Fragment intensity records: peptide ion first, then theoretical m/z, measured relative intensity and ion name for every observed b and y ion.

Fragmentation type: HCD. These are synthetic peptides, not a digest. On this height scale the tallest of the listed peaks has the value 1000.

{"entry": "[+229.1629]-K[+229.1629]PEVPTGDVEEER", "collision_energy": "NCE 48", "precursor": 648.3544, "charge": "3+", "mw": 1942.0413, "mz": [175.119, 294.218, 304.162, 342.744, 407.265, 433.204, 456.800, 505.326, 555.850, 562.247, 584.361, 587.428, 641.874, 661.315, 684.481, 776.342, 813.523, 833.364, 912.592, 934.411, 1031.464, 1130.532, 1356.628], "intensity": [750, 270, 550, 70, 1000, 170, 140, 20, 10, 50, 30, 210, 150, 290, 10, 20, 70, 60, 20, 60, 100, 20, 20], "ann": ["y(1)", "b(1)^2+", "y(2)", "b(2)^2+", "b(3)^2+", "y(3)", "b(4)^2+", "b(5)^2+", "b(6)^2+", "y(4)", "b(7)^2+", "b(1)", "b(8)^2+", "y(5)", "b(2)", "y(6)", "b(3)", "y(7)", "b(4)", "y(8)", "y(9)", "y(10)", "y(12)"]}

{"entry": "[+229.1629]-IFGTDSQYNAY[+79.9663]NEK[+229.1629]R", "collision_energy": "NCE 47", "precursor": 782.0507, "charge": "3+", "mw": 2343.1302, "mz": [175.119, 266.692, 331.213, 343.254, 388.235, 490.323, 532.377, 545.268, 547.344, 648.392, 661.419, 763.419, 775.462, 850.451, 978.509, 1089.529, 1255.616], "intensity": [660, 180, 40, 1000, 20, 400, 200, 20, 310, 190, 20, 600, 60, 130, 120, 40, 30], "ann": ["y(1)", "y(2)^2+", "y(3)^2+", "b(1)", "y(4)^2+", "b(2)", "y(2)", "y(6)^2+", "b(3)", "b(4)", "y(3)", "b(5)", "y(4)", "b(6)", "b(7)", "y(6)", "b(9)"]}

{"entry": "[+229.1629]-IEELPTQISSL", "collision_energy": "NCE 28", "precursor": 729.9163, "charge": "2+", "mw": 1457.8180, "mz": [132.102, 219.134, 306.166, 343.254, 419.250, 472.297, 547.309, 601.339, 714.424, 745.409, 811.476, 912.524, 1040.583, 1153.667, 1240.699], "intensity": [30, 150, 120, 40, 50, 10, 20, 90, 1000, 80, 20, 150, 470, 180, 50], "ann": ["y(1)", "y(2)", "y(3)", "b(1)", "y(4)", "b(2)", "y(5)", "b(3)", "b(4)", "y(7)", "b(5)", "b(6)", "b(7)", "b(8)", "b(9)"]}

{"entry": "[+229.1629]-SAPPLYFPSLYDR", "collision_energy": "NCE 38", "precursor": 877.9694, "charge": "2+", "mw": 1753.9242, "mz": [175.119, 290.146, 317.202, 375.693, 388.239, 453.209, 485.292, 566.293, 635.827, 653.325, 684.353, 695.429, 750.378, 858.492, 897.446, 1005.561, 1060.510, 1173.594, 1270.647, 1367.699, 1438.737, 1580.820], "intensity": [640, 40, 920, 10, 1000, 40, 110, 30, 20, 20, 170, 170, 210, 170, 110, 90, 100, 40, 150, 340, 60, 20], "ann": ["y(1)", "y(2)", "b(1)", "y(6)^2+", "b(2)", "y(3)", "b(3)", "y(4)", "y(10)^2+", "y(5)", "y(11)^2+", "b(5)", "y(6)", "b(6)", "y(7)", "b(7)", "y(8)", "y(9)", "y(10)", "y(11)", "y(12)", "b(12)"]}

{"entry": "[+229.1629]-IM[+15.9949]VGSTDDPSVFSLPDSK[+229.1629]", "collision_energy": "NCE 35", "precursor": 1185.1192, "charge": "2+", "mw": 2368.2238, "mz": [343.254, 376.276, 463.308, 490.290, 578.335, 589.358, 646.380, 675.387, 733.412, 788.472, 834.459, 875.504, 949.486, 1022.572, 1064.513, 1121.640, 1208.672, 1248.598, 1305.725, 1347.666, 1420.752, 1494.735, 1535.779, 1581.767, 1636.827, 1694.851, 1780.880, 1879.949, 1906.931], "intensity": [250, 160, 690, 120, 20, 50, 30, 1000, 30, 150, 20, 190, 80, 180, 350, 50, 20, 40, 490, 40, 80, 30, 30, 30, 20, 30, 40, 10, 20], "ann": ["b(1)", "y(1)", "y(2)", "b(2)", "y(3)", "b(3)", "b(4)", "y(4)", "b(5)", "y(5)", "b(6)", "y(6)", "b(7)", "y(7)", "b(8)", "y(8)", "y(9)", "b(10)", "y(10)", "b(11)", "y(11)", "b(12)", "y(12)", "b(13)", "y(13)", "b(14)", "y(15)", "y(16)", "b(16)"]}

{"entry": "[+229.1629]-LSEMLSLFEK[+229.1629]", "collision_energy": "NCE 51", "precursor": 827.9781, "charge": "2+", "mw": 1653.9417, "mz": [343.254, 376.276, 430.286, 505.318, 559.329, 652.387, 690.369, 765.471, 803.453, 890.485], "intensity": [560, 260, 440, 90, 1000, 60, 420, 20, 130, 70], "ann": ["b(1)", "y(1)", "b(2)", "y(2)", "b(3)", "y(3)", "b(4)", "y(4)", "b(5)", "b(6)"]}

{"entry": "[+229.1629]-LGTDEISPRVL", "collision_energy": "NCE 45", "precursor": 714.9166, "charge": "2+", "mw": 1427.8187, "mz": [132.102, 231.170, 343.254, 387.271, 400.276, 484.324, 501.323, 571.356, 599.835, 616.350, 684.440, 745.393, 813.483, 858.477, 928.510, 945.509, 1029.557, 1042.562, 1086.579], "intensity": [30, 250, 500, 50, 240, 420, 140, 200, 40, 1000, 240, 870, 350, 160, 60, 110, 20, 30, 120], "ann": ["y(1)", "y(2)", "b(1)", "y(3)", "b(2)", "y(4)", "b(3)", "y(5)", "b(9)^2+", "b(4)", "y(6)", "b(5)", "y(7)", "b(6)", "y(8)", "b(7)", "y(9)", "b(8)", "y(10)"]}

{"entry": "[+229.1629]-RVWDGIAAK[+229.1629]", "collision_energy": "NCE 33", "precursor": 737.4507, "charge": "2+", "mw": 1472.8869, "mz": [376.276, 386.271, 447.313, 485.340, 518.350, 631.434, 671.419, 688.456, 786.446, 803.482, 956.552, 989.562, 1027.589, 1088.630, 1098.626], "intensity": [190, 140, 90, 30, 80, 20, 40, 940, 1000, 50, 30, 50, 20, 90, 30], "ann": ["y(1)", "b(1)", "y(2)", "b(2)", "y(3)", "y(4)", "b(3)", "y(5)", "b(4)", "y(6)", "b(6)", "y(7)", "b(7)", "y(8)", "b(8)"]}

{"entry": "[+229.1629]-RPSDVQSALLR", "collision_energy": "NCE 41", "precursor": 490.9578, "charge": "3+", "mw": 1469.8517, "mz": [175.119, 193.639, 242.166, 285.682, 288.203, 343.195, 386.271, 392.729, 393.745, 401.287, 456.759, 472.324, 500.275, 535.793, 559.356, 570.356, 592.335, 685.383, 687.415, 784.451, 786.483, 901.510, 912.510, 988.542, 999.542, 1070.579, 1085.595, 1183.663], "intensity": [730, 90, 60, 60, 120, 1000, 50, 80, 10, 110, 330, 170, 470, 300, 420, 30, 60, 150, 240, 40, 250, 30, 30, 40, 50, 70, 100, 10], "ann": ["y(1)", "b(1)^2+", "b(2)^2+", "b(3)^2+", "y(2)", "b(4)^2+", "b(1)", "b(5)^2+", "y(7)^2+", "y(3)", "b(6)^2+", "y(4)", "b(7)^2+", "b(8)^2+", "y(5)", "b(3)", "b(9)^2+", "b(4)", "y(6)", "b(5)", "y(7)", "y(8)", "b(6)", "y(9)", "b(7)", "b(8)", "y(10)", "b(9)"]}

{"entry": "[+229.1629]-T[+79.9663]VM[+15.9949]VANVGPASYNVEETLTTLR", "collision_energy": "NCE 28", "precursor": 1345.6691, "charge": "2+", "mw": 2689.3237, "mz": [175.119, 288.203, 389.251, 411.184, 490.298, 510.253, 603.382, 657.288, 704.430, 756.356, 827.394, 833.473, 941.436, 962.515, 1040.505, 1061.584, 1097.526, 1175.627, 1338.690, 1425.722, 1593.812, 1650.833, 1749.902, 1863.945, 1934.982], "intensity": [250, 80, 120, 680, 160, 240, 130, 250, 220, 310, 260, 220, 230, 140, 780, 130, 300, 100, 190, 140, 310, 1000, 130, 190, 190], "ann": ["y(1)", "y(2)", "y(3)", "b(1)", "y(4)", "b(2)", "y(5)", "b(3)", "y(6)", "b(4)", "b(5)", "y(7)", "b(6)", "y(8)", "b(7)", "y(9)", "b(8)", "y(10)", "y(11)", "y(12)", "y(14)", "y(15)", "y(16)", "y(17)", "y(18)"]}

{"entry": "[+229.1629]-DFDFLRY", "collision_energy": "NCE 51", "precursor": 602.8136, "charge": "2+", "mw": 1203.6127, "mz": [182.081, 338.182, 345.197, 451.266, 492.266, 598.335, 607.292, 754.361, 860.430, 867.445], "intensity": [20, 30, 350, 20, 150, 70, 1000, 50, 20, 10], "ann": ["y(1)", "y(2)", "b(1)", "y(3)", "b(2)", "y(4)", "b(3)", "b(4)", "y(6)", "b(5)"]}

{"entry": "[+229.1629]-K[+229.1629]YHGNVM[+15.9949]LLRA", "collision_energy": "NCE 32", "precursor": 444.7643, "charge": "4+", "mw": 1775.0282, "mz": [246.156, 294.218, 296.522, 310.183, 315.529, 353.543, 359.240, 359.718, 375.749, 386.566, 435.578, 444.279, 472.324, 472.790, 529.811, 579.345, 619.360, 652.863, 718.428, 832.471], "intensity": [60, 40, 220, 20, 210, 700, 290, 40, 280, 110, 50, 580, 590, 330, 1000, 190, 270, 40, 40, 10], "ann": ["y(2)", "b(1)^2+", "b(3)^3+", "y(5)^2+", "b(4)^3+", "b(5)^3+", "y(3)", "y(6)^2+", "b(2)^2+", "b(6)^3+", "b(7)^3+", "b(3)^2+", "y(4)", "b(4)^2+", "b(5)^2+", "b(6)^2+", "y(5)", "b(7)^2+", "y(6)", "y(7)"]}